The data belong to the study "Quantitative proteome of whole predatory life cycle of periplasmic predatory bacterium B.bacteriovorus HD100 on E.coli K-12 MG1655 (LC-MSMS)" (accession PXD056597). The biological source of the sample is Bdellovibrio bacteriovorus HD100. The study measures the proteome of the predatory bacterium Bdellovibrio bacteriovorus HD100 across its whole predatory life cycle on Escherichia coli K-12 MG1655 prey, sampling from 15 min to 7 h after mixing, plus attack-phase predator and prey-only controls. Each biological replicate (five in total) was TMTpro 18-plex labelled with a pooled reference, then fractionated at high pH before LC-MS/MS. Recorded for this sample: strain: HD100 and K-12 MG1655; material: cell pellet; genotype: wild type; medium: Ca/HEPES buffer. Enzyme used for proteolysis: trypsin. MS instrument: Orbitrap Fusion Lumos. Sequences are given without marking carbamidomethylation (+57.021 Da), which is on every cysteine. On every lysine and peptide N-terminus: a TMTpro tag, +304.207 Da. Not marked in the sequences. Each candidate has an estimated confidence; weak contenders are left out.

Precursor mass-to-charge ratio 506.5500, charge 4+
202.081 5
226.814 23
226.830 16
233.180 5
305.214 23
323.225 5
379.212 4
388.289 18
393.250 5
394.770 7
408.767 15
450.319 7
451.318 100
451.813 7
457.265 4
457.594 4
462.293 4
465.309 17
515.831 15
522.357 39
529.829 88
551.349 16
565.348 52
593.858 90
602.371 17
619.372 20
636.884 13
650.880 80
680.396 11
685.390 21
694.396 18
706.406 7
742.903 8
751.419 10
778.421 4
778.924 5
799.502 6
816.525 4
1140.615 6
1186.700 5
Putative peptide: LRELIEAGNSNAK (prob. 99%)
Elemental formula: C75[13C]14H153N21[15N]4O27 | Theoretical neutral mass: 2022.1719 Da | Precursor mass error: -0.5 ppm | Intensity explained: 77% | Backbone bonds with an ion: 9 of 12 | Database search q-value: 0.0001 | Measured neutral mass: 2022.171 Da | Order not fixed by the main ion series: L1-L4
Matched peaks: int NS (202.081); whole tag (305.214); b4++ (408.767); y1 (451.318); b5++ (465.309); y2 (522.357); b6++ (529.829); b7++ (565.348); b8++ (593.858); y3-NH3 (619.372); b9++ (650.880); b10-H2O++ (685.390); b10++ (694.396); y4-NH3 (706.406); b11-NH3++ (742.903); b11++ (751.419); b12-NH3++ (778.421); b12-NH3++ iso1 (778.924); b4-NH3 (799.502); b4 (816.525); b8 (1186.700)